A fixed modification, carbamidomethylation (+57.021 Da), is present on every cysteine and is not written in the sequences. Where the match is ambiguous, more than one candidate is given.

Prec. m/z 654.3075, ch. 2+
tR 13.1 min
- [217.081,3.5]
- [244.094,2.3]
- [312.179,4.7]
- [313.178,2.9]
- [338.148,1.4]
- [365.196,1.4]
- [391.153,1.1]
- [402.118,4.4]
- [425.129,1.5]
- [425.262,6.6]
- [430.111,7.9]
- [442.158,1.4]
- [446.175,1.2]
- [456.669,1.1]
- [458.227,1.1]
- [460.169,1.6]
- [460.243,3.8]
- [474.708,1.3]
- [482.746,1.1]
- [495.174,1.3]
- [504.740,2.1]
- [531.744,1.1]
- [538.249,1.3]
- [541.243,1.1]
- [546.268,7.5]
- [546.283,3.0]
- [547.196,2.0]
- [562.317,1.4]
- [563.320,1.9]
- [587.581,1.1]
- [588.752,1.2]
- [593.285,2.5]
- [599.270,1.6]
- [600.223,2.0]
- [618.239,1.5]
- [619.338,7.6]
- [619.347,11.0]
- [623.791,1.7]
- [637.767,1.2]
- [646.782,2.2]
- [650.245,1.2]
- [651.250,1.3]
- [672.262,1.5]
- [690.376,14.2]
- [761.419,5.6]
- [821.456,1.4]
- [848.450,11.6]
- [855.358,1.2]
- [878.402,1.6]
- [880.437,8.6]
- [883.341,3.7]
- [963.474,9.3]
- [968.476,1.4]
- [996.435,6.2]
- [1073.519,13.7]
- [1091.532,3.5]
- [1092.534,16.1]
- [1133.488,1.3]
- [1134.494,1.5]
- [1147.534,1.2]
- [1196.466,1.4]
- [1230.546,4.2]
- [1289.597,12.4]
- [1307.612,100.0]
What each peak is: 312.179 is y2, 425.262 is y3, 562.317 is y4, 619.338 is y5, 690.376 is y6, 761.419 is y7, 848.450 is y8, 963.474 is y9, 1091.532 is y10, 546.268 is y10 2+, 217.081 is b2, 460.169 is b4, 547.196 is b5, 618.239 is b6, 883.341 is b9, 996.435 is b10, 1133.488 is b11, 1073.519 is y10-H2O, 442.158 is b4-H2O, 600.223 is b6-H2O, 855.358 is a9, 1307.612 is precursor, 1134.494 is b11 13C
Best match: SEQDSAAGHLHR
Estimated probability: 99%
Modifications: none | Monoisotopic mass: 1306.6014 Da | Error: -0.7 ppm | Intensity explained: 64% | Backbone bonds with an ion: 10 of 11 | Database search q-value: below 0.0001 | From protein: Membrane spanning protein (CCNA_00228, A0A0H3C4R7) | Measured neutral mass: 1306.600 Da | Order taken from the database: S1-E2

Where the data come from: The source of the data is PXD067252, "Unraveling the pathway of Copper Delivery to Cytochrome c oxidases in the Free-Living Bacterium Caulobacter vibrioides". The analysed material came from Caulobacter vibrioides NA1000. Experimental condition: strain: NA1000; material: whole cells. The protein sample was treated with trypsin for digestion. Mass spectrometer: timsTOF Pro.